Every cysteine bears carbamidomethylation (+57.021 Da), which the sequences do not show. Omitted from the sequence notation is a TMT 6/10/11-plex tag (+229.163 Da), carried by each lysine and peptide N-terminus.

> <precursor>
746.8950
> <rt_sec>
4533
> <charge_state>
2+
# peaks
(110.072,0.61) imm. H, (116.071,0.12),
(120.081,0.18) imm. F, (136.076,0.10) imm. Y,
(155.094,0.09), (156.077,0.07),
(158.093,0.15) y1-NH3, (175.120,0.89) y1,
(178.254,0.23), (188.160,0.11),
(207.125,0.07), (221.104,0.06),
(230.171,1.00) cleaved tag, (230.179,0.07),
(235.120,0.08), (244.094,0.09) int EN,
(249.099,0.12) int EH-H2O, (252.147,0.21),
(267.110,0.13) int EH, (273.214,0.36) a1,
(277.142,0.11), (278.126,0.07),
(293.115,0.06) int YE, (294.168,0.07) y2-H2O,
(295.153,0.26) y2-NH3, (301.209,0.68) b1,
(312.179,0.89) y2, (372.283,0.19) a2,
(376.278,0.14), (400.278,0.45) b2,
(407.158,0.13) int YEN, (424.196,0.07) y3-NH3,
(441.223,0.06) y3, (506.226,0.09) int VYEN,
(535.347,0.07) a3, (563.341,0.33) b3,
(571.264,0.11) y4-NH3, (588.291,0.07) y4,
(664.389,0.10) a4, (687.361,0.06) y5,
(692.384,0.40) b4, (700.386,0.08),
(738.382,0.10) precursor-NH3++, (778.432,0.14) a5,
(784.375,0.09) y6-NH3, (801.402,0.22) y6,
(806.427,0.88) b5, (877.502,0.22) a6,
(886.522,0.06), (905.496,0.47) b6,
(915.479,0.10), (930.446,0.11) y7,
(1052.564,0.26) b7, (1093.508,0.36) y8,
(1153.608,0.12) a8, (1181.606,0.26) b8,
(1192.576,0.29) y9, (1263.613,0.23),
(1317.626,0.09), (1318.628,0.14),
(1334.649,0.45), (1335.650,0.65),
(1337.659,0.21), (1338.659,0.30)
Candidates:
1. AVYENVFEHR [very strong]
Modifications: only the fixed ones
Formula: C65[13C]4H102N17[15N]O19
Theoretical neutral mass: 1491.7673 Da
Precursor error: +5.4 ppm
Matched intensity: 75%
Bond coverage: 9 of 9
Neutral mass: 1491.775 Da
Residues whose order the peaks leave open: none

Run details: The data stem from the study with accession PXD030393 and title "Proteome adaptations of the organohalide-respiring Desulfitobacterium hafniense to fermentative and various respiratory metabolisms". Sample: Desulfitobacterium hafniense DCB-2. Sample details: strain: DCB-2; material: cells; extract: OFF-Gel peptide fraction; fraction: 05. Digest: trypsin. The measurements used Orbitrap Fusion Lumos as the mass spectrometer and HCD for fragmentation.